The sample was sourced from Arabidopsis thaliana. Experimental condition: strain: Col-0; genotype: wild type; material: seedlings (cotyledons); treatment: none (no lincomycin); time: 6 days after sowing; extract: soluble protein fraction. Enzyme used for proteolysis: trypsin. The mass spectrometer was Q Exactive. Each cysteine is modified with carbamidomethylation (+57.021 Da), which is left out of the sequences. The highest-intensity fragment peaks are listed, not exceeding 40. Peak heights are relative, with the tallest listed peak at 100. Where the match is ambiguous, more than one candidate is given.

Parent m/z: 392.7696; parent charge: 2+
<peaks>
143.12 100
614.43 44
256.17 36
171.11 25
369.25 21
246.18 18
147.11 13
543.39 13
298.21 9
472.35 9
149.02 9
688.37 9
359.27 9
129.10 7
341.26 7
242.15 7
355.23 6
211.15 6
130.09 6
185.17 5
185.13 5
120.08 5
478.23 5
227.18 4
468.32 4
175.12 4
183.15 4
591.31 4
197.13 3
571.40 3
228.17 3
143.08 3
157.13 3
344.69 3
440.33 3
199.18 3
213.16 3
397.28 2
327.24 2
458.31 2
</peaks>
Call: GLAALLVK - firm
Modifications: none
Chemical formula: C37H69N9O9
Monoisotopic mass: 783.5218 Da
Precursor error: +3.6 ppm
Share of listed intensity explained: 83%
Cleavages seen: 6 of 7
Observed mass: 783.525 Da
Annotated peaks: y1-H2O 129.10 | y1-NH3 130.09 | int AA 143.08 | a2 143.12 | y1 147.11 | int LA-CO 157.13 | b2 171.11 | int LA 185.13 | int LV-CO 185.17 | int LL-CO 199.18 | int LV 213.16 | int LL 227.18 | y2-H2O 228.17 | b3 242.15 | y2 246.18 | int LAA 256.17 | int ALL 298.21 | y3-H2O 341.26 | y3 359.27 | int LAAL 369.25 | int ALLV 397.28 | y4 472.35 | y5 543.39 | y6 614.43